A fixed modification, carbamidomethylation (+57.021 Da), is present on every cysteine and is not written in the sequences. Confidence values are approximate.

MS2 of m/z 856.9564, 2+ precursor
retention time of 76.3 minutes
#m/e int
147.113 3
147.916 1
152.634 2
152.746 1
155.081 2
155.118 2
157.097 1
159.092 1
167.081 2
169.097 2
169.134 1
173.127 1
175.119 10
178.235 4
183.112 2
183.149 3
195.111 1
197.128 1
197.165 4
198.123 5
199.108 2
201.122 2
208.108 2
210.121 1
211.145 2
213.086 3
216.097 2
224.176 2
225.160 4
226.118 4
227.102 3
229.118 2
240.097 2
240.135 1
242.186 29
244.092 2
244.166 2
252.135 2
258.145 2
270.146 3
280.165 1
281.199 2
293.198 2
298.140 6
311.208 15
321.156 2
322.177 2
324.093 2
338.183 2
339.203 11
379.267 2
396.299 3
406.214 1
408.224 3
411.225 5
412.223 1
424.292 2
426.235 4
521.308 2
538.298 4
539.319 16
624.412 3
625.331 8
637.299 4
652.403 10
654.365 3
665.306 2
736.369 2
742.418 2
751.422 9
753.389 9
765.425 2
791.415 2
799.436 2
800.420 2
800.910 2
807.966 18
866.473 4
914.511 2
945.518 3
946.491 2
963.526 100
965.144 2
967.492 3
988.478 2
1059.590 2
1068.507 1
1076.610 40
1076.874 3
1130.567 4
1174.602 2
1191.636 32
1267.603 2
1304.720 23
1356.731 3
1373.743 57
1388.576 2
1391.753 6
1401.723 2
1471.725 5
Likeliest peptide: IKS[Phospho]IDLPIQSSLYR (0.99)
Elemental formula: C74H126N19O25P
Error: +4.2 ppm
Cleavages seen: 11 of 13
From protein: Heat shock 70 kDa protein 4L (Hspa4l, P48722)
Residues: 577-590
Species: Mus musculus
Precursor neutral mass: 1711.898 Da
Stretches of unproven order: I1-K2, S11-L12
What each peak is: {"y1": 175.12, "y2": 338.18, "y4": 538.30, "y5": 625.33, "y6": 753.39, "y7": 866.47, "y8": 963.53, "y9": 1076.61, "y10": 1191.64, "y11": 1304.72, "y12": 1471.73, "y12²⁺": 736.37, "b2": 242.19, "b5": 637.30, "y2-NH3": 321.16, "y8-H2O": 945.52, "y8-NH3": 946.49, "y9-NH3": 1059.59, "y10-NH3": 1174.60, "y12-H3PO4": 1373.74, "y13-H3PO4²⁺": 751.42, "b2-H2O": 224.18, "b2-NH3": 225.16, "b3-H3PO4": 311.21, "b4-H3PO4": 424.29, "b5-H3PO4": 539.32, "b6-H3PO4": 652.40, "precursor-H3PO4²⁺": 807.97, "int(SL-CO)": 173.13, "int(SL-H2O)": 183.11, "int(LP-CO)": 183.15, "int(SL)": 201.12, "int(LP)": 211.15, "int(QS)": 216.10, "int(ID)": 229.12, "int(PIQ)": 339.20, "int(PIQS)": 426.24}

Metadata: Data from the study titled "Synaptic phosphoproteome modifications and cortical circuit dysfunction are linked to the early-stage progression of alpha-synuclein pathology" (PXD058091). The sample analysed here came from Mus musculus. The sample: strain: C57; material: sensorimotor cortex homogenate; treatment: monomeric alpha-synuclein (control); time: 3 months post-injection; extract: phosphopeptide enrichment (PolyMAC). Enzymatic digestion was performed using trypsin. Fragmentation by HCD; spectra measured on Orbitrap Fusion Lumos.